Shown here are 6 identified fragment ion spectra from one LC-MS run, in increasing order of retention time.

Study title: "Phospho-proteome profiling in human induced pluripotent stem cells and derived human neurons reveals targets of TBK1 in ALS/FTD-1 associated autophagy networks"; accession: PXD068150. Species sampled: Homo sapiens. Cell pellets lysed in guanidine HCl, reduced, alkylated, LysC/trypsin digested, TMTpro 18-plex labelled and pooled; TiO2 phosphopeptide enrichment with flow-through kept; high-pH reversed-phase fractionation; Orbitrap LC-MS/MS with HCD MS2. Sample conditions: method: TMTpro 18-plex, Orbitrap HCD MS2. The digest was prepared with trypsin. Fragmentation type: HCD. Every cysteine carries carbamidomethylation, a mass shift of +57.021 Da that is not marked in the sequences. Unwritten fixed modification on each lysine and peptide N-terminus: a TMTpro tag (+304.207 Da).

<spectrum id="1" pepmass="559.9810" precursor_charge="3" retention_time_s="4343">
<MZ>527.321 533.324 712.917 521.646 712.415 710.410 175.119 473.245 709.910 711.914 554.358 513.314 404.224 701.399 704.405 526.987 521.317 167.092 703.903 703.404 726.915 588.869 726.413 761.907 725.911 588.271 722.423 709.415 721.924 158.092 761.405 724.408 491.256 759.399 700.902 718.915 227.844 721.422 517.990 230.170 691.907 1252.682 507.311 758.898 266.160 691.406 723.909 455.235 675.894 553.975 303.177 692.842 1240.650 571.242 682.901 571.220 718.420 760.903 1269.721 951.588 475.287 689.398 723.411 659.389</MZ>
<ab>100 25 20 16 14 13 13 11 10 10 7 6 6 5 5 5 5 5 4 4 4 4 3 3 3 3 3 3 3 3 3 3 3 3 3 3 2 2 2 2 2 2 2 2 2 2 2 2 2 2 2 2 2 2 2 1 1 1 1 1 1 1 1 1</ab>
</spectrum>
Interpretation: KVRDS[Phospho]TGAR
Confidence: 0.99
Ion assignments: 158.092 [y1-NH3] | 175.119 [y1] | 303.177 [y3] | 404.224 [y4] | 473.245 [y5-H3PO4] | 527.321 [p-H3PO4+++] | 553.975 [p-H2O+++] | 554.358 [b4++] | 571.220 [y5] | 588.271 [y6-H3PO4] | 588.869 [b5-H3PO4++]

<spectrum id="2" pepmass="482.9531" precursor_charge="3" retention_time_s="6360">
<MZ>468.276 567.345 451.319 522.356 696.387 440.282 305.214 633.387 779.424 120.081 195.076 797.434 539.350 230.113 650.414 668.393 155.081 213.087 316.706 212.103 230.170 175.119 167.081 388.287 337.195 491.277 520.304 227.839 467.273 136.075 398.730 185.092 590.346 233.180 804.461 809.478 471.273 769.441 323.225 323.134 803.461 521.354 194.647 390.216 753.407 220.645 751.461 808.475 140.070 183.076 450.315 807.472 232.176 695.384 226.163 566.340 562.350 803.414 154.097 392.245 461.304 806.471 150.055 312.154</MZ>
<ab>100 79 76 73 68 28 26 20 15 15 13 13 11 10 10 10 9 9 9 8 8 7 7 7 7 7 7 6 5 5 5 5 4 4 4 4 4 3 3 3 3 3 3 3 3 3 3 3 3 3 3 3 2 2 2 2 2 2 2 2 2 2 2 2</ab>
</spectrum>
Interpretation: YVETQAK
Confidence: 0.99
Ion assignments: 136.075 [immonium Y] | 212.103 [internal TQ-H2O] | 226.163 [y1++] | 230.113 [internal TQ] | 305.214 [whole tag] | 440.282 [a1] | 451.319 [y1] | 468.276 [b1] | 522.356 [y2] | 539.350 [a2] | 567.345 [b2] | 633.387 [y3-NH3] | 650.414 [y3] | 668.393 [a3] | 696.387 [b3] | 751.461 [y4] | 769.441 [a4] | 779.424 [b4-H2O] | 797.434 [b4]

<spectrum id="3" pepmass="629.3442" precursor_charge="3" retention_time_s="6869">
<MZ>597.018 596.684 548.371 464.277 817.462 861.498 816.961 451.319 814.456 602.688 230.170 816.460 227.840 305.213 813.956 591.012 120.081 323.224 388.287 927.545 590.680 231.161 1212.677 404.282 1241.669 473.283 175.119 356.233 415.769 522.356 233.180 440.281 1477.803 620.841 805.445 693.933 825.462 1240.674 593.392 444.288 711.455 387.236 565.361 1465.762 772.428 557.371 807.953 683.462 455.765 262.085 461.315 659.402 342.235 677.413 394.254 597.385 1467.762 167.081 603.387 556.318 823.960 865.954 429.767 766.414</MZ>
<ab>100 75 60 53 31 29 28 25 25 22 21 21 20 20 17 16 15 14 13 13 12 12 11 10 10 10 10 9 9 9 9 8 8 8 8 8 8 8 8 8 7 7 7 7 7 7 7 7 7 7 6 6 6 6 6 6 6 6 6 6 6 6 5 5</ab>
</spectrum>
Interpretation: RIHFS[Phospho]PSEPK
Confidence: 0.99
Ion assignments: 120.081 [immonium F] | 231.161 [b1++] | 305.213 [whole tag] | 356.233 [b3++] | 429.767 [b4++] | 451.319 [y1] | 461.315 [b1] | 464.277 [b5-H3PO4++] | 548.371 [y2] | 556.318 [b7-H3PO4++] | 557.371 [b2-NH3] | 596.684 [p-H3PO4+++] | 597.018 [p-H3PO4+++ isotope] | 620.841 [b8-H3PO4++] | 659.402 [y3-H2O] | 677.413 [y3] | 683.462 [a3] | 711.455 [b3] | 861.498 [y5] | 927.545 [b5-H3PO4] | 1240.674 [b8-H3PO4] | 1241.669 [b8-H3PO4 isotope]

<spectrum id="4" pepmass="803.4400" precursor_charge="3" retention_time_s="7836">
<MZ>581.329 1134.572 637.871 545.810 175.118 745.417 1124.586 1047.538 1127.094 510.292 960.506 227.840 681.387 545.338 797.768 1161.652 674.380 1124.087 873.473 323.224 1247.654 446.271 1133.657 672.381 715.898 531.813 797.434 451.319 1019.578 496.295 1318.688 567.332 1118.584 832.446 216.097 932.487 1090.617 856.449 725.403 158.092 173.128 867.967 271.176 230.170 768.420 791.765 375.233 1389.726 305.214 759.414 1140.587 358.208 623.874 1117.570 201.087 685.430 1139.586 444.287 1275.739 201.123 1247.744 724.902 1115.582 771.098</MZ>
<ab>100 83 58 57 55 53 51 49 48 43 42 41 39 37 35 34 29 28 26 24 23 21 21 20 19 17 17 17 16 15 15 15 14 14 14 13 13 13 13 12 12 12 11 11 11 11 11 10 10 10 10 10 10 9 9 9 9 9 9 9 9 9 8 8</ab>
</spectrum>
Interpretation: RLQTSEAALSSSQAEVASLR
Confidence: 0.99
Ion assignments: 158.092 [y1-NH3] | 173.128 [internal LS-CO] | 175.118 [y1] | 201.087 [internal EA] | 201.123 [internal LS] | 216.097 [internal SQ] | 271.176 [y2-NH3] | 305.214 [whole tag] | 358.208 [y3-NH3] | 375.233 [y3] | 446.271 [y4] | 510.292 [b6++] | 545.338 [y5] | 545.810 [b7++] | 581.329 [b8++] | 637.871 [b9++] | 672.381 [b10-H2O++] | 674.380 [y6] | 681.387 [b10++] | 685.430 [b3-NH3] | 715.898 [b11-H2O++] | 724.902 [b11++] | 725.403 [b11++ isotope] | 745.417 [y7] | 759.414 [b12-H2O++] | 768.420 [b12++] | 797.434 [p-H2O+++] | 797.768 [p-NH3+++] | 832.446 [b13++] | 856.449 [y8-NH3] | 867.967 [b14++] | 873.473 [y8] | 932.487 [b15++] | 960.506 [y9] | 1019.578 [b6] | 1047.538 [y10] | 1090.617 [b7] | 1133.657 [a8] | 1134.572 [y11] | 1161.652 [b8] | 1247.654 [y12] | 1318.688 [y13] | 1389.726 [y14]

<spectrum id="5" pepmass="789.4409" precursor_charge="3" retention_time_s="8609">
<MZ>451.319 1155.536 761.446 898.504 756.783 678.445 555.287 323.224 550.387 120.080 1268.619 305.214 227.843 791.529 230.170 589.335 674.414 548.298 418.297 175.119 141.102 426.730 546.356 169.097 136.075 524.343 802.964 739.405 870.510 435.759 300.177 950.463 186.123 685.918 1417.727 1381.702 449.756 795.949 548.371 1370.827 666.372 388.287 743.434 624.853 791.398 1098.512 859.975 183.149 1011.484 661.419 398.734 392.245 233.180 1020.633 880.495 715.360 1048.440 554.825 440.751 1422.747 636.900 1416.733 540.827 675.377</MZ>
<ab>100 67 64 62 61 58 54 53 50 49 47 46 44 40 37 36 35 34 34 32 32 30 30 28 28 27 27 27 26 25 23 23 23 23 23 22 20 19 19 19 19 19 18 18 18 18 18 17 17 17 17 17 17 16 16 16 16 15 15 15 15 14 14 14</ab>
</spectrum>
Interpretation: LQQSHPLS[Phospho]ATQIQVK
Confidence: 0.99
Ion assignments: 305.214 [whole tag] | 418.297 [b1] | 440.751 [b5-H2O++] | 449.756 [b5++] | 451.319 [y1] | 546.356 [b2] | 550.387 [y2] | 554.825 [b7++] | 589.335 [b8-H3PO4++] | 624.853 [b9-H3PO4++] | 661.419 [y3-NH3] | 674.414 [b3] | 675.377 [b10-H3PO4++] | 678.445 [y3] | 685.918 [y10-H3PO4++] | 715.360 [b10-H2O++] | 739.405 [b11-H3PO4++] | 743.434 [b4-H2O] | 756.783 [p-H3PO4+++] | 761.446 [b4] | 791.529 [y4] | 795.949 [b12-H3PO4++] | 859.975 [b13-H3PO4++] | 870.510 [a5] | 880.495 [b5-H2O] | 898.504 [b5] | 1020.633 [y6] | 1370.827 [y10-H3PO4]

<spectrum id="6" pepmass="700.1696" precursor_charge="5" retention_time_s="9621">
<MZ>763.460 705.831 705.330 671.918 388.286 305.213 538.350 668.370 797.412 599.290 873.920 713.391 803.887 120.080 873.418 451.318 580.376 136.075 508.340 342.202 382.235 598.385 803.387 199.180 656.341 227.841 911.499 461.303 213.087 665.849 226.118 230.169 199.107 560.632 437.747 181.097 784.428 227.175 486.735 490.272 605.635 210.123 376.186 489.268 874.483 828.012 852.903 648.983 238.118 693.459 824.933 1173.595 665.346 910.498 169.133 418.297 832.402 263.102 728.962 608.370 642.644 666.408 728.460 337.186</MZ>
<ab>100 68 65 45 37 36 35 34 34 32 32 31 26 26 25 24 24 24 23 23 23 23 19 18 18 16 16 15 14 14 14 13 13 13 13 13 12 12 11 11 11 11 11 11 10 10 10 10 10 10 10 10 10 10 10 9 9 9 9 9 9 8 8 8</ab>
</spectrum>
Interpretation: IACRS[Phospho]PQPDPVGT[Phospho]PTIFKPQSK
Confidence: 0.95
Ion assignments: 120.080 [immonium F] | 305.213 [whole tag] | 382.235 [y4++] | 418.297 [b1] | 437.747 [b5-H3PO4++] | 451.318 [y1] | 486.735 [b5++] | 538.350 [y2] | 598.385 [y5++] | 599.290 [b7++] | 656.341 [b9-H3PO4++] | 666.408 [y3] | 671.918 [y6++] | 693.459 [internal IFK] | 705.330 [b9++] | 705.831 [b9++ isotope] | 728.460 [y7++] | 728.962 [y7++ isotope] | 763.460 [y4] | 803.387 [b11++] | 803.887 [b11++ isotope] | 873.418 [b13-H3PO4++] | 873.920 [b13-H3PO4++ isotope] | 874.483 [b5-H3PO4]